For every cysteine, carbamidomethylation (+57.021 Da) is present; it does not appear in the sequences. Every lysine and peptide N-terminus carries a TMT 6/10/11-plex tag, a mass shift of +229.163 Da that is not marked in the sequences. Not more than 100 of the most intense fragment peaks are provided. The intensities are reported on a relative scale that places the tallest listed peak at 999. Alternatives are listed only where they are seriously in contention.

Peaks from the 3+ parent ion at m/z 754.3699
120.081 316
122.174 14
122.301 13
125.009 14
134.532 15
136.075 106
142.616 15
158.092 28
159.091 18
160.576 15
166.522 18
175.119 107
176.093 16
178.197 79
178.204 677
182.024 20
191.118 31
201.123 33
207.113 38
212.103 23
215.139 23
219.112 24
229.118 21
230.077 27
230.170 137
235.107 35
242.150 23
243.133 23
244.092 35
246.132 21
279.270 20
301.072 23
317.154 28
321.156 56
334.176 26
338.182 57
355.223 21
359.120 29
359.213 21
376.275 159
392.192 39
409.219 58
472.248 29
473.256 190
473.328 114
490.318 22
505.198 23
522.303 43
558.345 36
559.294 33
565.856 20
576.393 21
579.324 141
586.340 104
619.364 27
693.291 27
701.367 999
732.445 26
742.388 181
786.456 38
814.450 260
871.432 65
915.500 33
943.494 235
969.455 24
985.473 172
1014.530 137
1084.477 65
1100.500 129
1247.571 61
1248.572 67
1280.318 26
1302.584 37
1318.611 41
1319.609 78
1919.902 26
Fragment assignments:
- 175.119: y1 +R
- 338.182: y2 +Y
- 409.219: y3 +A
- 522.303: y4 +L
- 579.324: y5 +G
- 742.388: y6 +Y
- 871.432: y7 +E
- 985.473: y8 +N
- 1100.500: y9 +D
- 1247.571: y10 +F
- 1318.611: y11 +A
- 359.213: b1 +E
- 473.256: b2 +N
- 586.340: b3 +I
- 701.367: b4 +D
- 814.450: b5 +I
- 943.494: b6 +E
- 1014.530: b7 +A
- 158.092: y1-NH3
- 321.156: y2-NH3
- 392.192: y3-NH3
- 558.345: a3
- 786.456: a5
- 915.500: a6
- 191.118: internal AF-CO
- 201.123: internal ID-CO
- 207.113: internal AY-CO
- 215.139: internal IE-CO
- 219.112: internal AF
- 229.118: internal ID
- 230.077: internal DN
- 235.107: internal AY
- 242.150: internal GLA
- 243.133: internal IE
- 244.092: internal NE
- 334.176: internal YGL
- 359.120: internal DNE
- 120.081: imm F
- 136.075: imm Y
- 230.170: tag ion
- 1248.572: y10 13C
Candidate: ENIDIEAFDNEYGLAYR
Probability: 0.99
Mods: only the fixed ones
Molecular formula: C98[13C]4H150N23[15N]O34
Precursor error: +1.2 ppm
Matched intensity: 70%
Bonds covered: 16 of 16
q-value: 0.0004
Protein's organism: Mus musculus
Residues the ladder does not order: none

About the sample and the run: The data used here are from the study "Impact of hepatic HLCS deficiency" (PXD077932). The sample was taken from Mus musculus. Conditions of this sample: run type: fraction series; material: liver; genotype: Hlcs floxed; time: 24 h fasted; tmt mix: eGFP-injected control and iCre-injected Hlcs liver knockout; fraction: 20. The proteins had been digested by trypsin. MS/MS on Orbitrap Fusion Lumos, fragmentation by HCD.